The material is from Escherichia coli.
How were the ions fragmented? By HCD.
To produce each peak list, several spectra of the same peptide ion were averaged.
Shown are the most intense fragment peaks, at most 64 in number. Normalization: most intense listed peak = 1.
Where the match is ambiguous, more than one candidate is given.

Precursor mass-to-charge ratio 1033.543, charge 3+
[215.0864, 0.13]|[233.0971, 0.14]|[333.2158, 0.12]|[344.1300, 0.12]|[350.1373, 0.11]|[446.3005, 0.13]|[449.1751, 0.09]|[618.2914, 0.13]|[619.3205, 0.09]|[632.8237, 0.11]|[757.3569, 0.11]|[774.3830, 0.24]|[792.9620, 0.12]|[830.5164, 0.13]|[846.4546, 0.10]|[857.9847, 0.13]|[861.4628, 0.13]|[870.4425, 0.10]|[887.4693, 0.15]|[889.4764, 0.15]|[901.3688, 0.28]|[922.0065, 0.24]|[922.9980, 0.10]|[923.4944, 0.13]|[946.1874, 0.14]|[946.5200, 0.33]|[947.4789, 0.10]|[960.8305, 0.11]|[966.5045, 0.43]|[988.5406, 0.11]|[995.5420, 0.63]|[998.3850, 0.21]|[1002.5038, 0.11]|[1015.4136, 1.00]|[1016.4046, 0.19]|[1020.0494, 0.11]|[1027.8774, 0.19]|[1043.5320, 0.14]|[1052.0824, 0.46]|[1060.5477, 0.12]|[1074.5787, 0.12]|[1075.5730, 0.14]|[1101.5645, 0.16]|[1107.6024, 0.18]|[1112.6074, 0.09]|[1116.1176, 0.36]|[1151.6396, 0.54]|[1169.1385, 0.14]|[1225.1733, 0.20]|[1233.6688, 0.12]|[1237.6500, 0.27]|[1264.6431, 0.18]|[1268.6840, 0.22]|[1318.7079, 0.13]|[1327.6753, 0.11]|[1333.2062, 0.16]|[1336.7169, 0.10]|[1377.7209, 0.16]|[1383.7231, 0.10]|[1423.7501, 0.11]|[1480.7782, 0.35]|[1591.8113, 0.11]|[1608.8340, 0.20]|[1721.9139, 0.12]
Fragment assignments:
- 1480.7782: y13
- 946.5200: y17++
- 1237.6500: y10
- 1608.8340: y14
- 1027.8774: precursor-NH3+++
- 1264.6431: b12
- 1377.7209: b13
- 1169.1385: y21++
- 1075.5730: y9 isotope
- 946.1874: y26+++
- 1043.5320: b10-NH3
- 830.5164: y7
- 446.3005: y4
- 923.4944: b18-NH3++ isotope
- 861.4628: y15++
- 1318.7079: y24++
- 1721.9139: y15
- 333.2158: y3
- 1074.5787: y9
- 1060.5477: b10
- 1020.0494: y18++
- 1591.8113: y14-NH3
- 632.8237: b12++
- 350.1373: b3
- 1423.7501: y12
- 922.9980: b18-NH3++
- 1383.7231: b25++
- 1336.7169: y11
- 619.3205: y10++
Rank 1: FDSLGNKNALFGIIQGSVYEDLRDISVK [very strong, 99%]
Modified residues: none
Elemental formula: C139H220N36O44
Monoisotopic mass: 3097.6084 Da
Cleavages seen: 17 of 27
Protein: Queuine tRNA-ribosyltransferase (tgt, P0A847)
Location: 173-200
Protein's organism: Escherichia coli
Stretches of unproven order: F1-D2, G5-K7, N8-L10, E20-D21, L22-D24, S26-K28